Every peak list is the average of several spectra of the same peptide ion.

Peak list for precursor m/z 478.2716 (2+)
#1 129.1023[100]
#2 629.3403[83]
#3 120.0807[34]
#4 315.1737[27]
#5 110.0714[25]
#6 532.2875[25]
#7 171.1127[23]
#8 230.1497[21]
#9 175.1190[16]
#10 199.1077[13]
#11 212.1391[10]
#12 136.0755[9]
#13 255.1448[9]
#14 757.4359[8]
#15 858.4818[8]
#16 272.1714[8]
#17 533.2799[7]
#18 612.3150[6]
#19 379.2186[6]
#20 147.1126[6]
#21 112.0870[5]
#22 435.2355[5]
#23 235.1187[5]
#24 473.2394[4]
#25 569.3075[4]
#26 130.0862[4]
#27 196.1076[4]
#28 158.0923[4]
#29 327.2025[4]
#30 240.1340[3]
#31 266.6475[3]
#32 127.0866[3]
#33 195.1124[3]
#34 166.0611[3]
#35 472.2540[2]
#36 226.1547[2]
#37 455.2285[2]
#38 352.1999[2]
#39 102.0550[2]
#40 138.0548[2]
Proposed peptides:
1. PTKPPYPR: very high
Cleavages seen: 7 of 7
Organism: Escherichia coli
Order not fixed by the main ion series: none
Ions assigned:
#1 129.1023[100] none
#2 629.3403[83] y5
#3 120.0807[34] none
#4 315.1737[27] y5++
#5 110.0714[25] none
#6 532.2875[25] y4
#7 171.1127[23] a2
#8 230.1497[21] int. TK
#9 175.1190[16] y1
#10 199.1077[13] b2
#11 212.1391[10] int. TK-H2O
#12 136.0755[9] immonium Y
#13 255.1448[9] y2-NH3
#14 757.4359[8] y6
#15 858.4818[8] y7
#16 272.1714[8] y2
#17 533.2799[7] none
#18 612.3150[6] y5-NH3
#19 379.2186[6] y6++
#20 147.1126[6] none
#21 112.0870[5] immonium R-NH3
#22 435.2355[5] y3
#23 235.1187[5] none
#24 473.2394[4] none
#25 569.3075[4] none
#26 130.0862[4] none
#27 196.1076[4] none
#28 158.0923[4] y1-NH3
#29 327.2025[4] b3
#30 240.1340[3] none
#31 266.6475[3] y4++
#32 127.0866[3] none
#33 195.1124[3] int. PP
#34 166.0611[3] none
#35 472.2540[2] none
#36 226.1547[2] int. KP
#37 455.2285[2] int. PPYP
#38 352.1999[2] none
#39 102.0550[2] none
#40 138.0548[2] none

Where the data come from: Organism(s): Escherichia coli. Fragmentation = HCD.